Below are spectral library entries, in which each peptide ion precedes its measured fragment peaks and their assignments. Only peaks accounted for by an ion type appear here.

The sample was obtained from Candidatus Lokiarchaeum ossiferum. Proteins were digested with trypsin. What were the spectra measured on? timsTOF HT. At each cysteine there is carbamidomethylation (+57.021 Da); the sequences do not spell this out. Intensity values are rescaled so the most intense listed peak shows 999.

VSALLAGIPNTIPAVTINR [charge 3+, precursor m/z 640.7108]
{313.153, 37} = int PNT
{369.216, 62} = int PAVT
{371.229, 44} = b4
{385.727, 61} = y7++
{503.290, 73} = y4
{555.359, 40} = b6
{602.365, 62} = y5
{612.377, 85} = b7
{673.395, 51} = y6
{674.402, 68} = y13-H2O++
{725.457, 205} = b8
{770.453, 999} = y7
{822.510, 31} = b9
{1019.587, 30} = b11-H2O
{1037.601, 39} = b11
P(correct): 99%

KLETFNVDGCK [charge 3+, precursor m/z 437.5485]
{262.119, 59} = int FN
{307.140, 130} = y2
{364.164, 439} = y3
{454.265, 218} = b4-H2O
{461.182, 63} = y4-H2O
{472.276, 354} = b4
{479.187, 999} = y4
{578.260, 408} = y5
{601.331, 58} = b5-H2O
{619.348, 391} = b5
{675.277, 129} = y6-NH3
{716.364, 312} = b6-NH3
{733.387, 221} = b6
P(correct): 99%

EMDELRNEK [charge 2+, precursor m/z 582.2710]
{233.092, 106} = a2
{390.201, 63} = y3
{443.721, 57} = y7-NH3++
{452.237, 104} = y7++
{487.156, 49} = b4-H2O
{517.750, 138} = y8++
{529.270, 103} = y4-NH3
{546.297, 106} = y4
{573.269, 999} = parent-H2O++
{641.375, 59} = y5-H2O
{659.386, 88} = y5
{788.423, 117} = y6
{871.373, 50} = b7-NH3
{885.448, 49} = y7-H2O
{886.426, 86} = y7-NH3
{903.451, 473} = y7
{1017.439, 64} = b8
{1034.497, 49} = y8
P(correct): 99%